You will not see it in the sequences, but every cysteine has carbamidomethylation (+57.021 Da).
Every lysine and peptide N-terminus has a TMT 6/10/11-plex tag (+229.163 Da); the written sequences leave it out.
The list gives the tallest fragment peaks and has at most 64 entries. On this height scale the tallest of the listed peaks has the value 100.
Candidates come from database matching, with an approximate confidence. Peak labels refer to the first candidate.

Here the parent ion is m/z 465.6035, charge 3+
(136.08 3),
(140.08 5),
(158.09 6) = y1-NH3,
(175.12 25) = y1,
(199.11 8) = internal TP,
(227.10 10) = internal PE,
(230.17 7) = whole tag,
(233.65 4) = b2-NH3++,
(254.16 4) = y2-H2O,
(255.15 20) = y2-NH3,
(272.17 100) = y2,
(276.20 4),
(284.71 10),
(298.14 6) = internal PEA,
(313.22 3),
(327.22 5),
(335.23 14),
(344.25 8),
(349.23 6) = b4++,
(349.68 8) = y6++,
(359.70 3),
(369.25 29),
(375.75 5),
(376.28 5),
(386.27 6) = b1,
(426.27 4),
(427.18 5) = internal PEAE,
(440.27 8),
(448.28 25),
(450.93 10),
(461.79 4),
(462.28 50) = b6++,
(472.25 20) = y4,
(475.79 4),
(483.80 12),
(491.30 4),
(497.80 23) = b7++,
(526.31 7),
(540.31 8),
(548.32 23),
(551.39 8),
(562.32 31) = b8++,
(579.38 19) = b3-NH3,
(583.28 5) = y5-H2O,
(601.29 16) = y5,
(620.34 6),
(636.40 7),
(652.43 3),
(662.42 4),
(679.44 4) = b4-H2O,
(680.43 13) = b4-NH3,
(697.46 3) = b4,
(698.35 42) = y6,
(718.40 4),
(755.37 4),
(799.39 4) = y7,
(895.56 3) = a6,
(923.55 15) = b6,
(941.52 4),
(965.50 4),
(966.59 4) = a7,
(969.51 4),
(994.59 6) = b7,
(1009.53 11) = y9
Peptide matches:
- RPLTPEAEPR, probability 0.99
Mods: only the fixed ones
Monoisotopic mass: 1393.7881 Da
Backbone bonds with an ion: 8 of 9
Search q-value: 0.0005
Protein: Steryl-sulfatase (Sts, P50427)
Species: Mus musculus
Observed mass: 1393.789 Da
Residues the ladder does not order: P2-L3

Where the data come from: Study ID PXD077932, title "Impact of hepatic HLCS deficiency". Sample: Mus musculus. Experimental condition: run type: fraction series; material: liver; genotype: Hlcs floxed; time: 24 h fasted; tmt mix: eGFP-injected control and iCre-injected Hlcs liver knockout; fraction: 22. Peptides were produced with trypsin as the protease. Fragment spectra were generated by HCD and measured on Orbitrap Fusion Lumos.